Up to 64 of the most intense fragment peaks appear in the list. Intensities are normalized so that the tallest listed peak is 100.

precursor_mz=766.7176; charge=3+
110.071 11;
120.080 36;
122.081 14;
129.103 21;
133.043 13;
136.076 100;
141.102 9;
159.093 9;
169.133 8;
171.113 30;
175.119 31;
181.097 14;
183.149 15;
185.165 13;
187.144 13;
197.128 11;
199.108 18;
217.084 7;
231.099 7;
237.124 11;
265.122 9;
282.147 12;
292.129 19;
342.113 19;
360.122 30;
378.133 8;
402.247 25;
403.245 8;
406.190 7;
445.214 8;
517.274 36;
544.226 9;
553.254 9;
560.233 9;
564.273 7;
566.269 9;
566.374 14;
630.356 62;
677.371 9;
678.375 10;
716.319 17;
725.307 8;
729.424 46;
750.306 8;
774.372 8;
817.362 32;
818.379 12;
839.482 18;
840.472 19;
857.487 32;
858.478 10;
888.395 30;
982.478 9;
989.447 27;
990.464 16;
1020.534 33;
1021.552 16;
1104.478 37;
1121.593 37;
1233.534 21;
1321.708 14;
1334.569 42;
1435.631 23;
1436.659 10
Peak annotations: y1 +R 175.119, y3 +VQ 402.247, y4 +D 517.274, y5 +L 630.356, y6 +V 729.424, y7 +Q 857.487, y8 +Y 1020.534, y9 +T 1121.593, y11 +SL 1321.708, b2 +ET 231.099, b3 +M[Oxidation] 378.133, b7 750.306, y7-H2O 839.482, y7-NH3 840.472, b3-H2O 360.122, b5-H2O 560.233, int(GL) 171.113, int(YQ) 292.129, Y immonium 136.076
Proposed sequence: ETM[Oxidation]LSDGLNSLTYQVLDVQR
Confidence: confident
Mods: oxidation on M3 | Precursor mass error: +4.4 ppm | Backbone bonds with an ion: 12 of 19 | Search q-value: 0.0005 | Protein match: Beta-1,4-galactosyltransferase 1 (B4GALT1, P15291) | Residues: 364-383 | Protein's organism: Homo sapiens | Neutral mass: 2297.131 Da | Order not shown by the fragments: E1-T2, L4-G7, L8-N9, S10-L11, V18-Q19

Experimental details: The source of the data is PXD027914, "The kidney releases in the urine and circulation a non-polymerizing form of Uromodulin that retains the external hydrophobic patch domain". The sample was obtained from Homo sapiens. Recorded for this sample: material: urine; method: Orbitrap Exploris 480, FAIMS 3 compensation voltages, 180 min gradient. Digest: trypsin. Fragmentation mode: HCD.